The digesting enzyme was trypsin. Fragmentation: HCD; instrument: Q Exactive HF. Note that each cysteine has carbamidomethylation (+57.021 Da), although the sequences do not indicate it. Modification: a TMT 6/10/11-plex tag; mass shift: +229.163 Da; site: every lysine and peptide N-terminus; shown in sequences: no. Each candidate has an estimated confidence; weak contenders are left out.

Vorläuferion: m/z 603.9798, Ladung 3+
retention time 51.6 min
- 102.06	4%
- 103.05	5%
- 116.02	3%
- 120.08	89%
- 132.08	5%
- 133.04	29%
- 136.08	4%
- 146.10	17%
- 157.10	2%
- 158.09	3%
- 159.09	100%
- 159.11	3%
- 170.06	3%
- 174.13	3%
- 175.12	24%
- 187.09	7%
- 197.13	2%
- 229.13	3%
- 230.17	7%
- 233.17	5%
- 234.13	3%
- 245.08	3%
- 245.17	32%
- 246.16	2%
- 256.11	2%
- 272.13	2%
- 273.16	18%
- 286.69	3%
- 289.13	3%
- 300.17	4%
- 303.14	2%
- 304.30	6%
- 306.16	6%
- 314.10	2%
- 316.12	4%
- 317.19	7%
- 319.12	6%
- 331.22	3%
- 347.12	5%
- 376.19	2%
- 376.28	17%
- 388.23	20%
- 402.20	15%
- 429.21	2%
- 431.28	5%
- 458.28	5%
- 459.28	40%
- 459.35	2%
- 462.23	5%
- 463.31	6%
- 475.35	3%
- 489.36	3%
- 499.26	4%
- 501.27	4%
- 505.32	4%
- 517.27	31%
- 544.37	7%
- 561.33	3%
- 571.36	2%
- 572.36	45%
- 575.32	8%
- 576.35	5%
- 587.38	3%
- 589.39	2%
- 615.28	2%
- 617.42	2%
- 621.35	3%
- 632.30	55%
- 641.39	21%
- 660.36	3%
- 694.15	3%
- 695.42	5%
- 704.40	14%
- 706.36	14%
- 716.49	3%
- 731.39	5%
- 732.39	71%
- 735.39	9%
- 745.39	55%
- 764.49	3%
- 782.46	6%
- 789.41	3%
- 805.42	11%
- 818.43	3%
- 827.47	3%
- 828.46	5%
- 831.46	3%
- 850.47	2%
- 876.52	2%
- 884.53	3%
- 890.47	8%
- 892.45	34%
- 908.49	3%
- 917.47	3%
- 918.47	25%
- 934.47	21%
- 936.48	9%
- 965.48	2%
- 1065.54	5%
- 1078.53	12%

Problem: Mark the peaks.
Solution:
  175.12 y(1)
  317.19 y(3)
  517.27 y(5)
  632.30 y(6)
  745.39 y(7)
  892.45 y(8)
  1078.53 y(9)
  331.22 b(1)
  459.28 b(3)
  572.36 b(4)
  732.39 b(5)
  918.47 b(6)
  1065.54 b(7)
  158.09 y(1)-17
  229.13 y(2)-17
  300.17 y(3)-17
  499.26 y(5)-18
  615.28 y(6)-17
  431.28 a(3)
  544.37 a(4)
  704.40 a(5)
  890.47 a(6)
  245.08 internal DE
  316.12 internal DEA
  319.12 internal CW-28
  347.12 internal CW
  376.19 internal FLD
  102.06 E immonium
  120.08 F immonium
  133.04 C(cam) immonium
  159.09 W immonium
  230.17 tag ion

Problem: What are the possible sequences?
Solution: TGALCWFLDEAAAR
Match confidence: 99%

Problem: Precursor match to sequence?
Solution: Calculated m/z 603.9767 implies an error of +5.1 ppm.

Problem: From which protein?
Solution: 6-phosphogluconolactonase (Pgls, P85971), residues 232 to 245; it is shared, with other genes numbering 1.

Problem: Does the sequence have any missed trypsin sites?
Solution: There are none.

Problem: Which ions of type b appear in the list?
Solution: b1, b3, b4, b5, b6 and b7.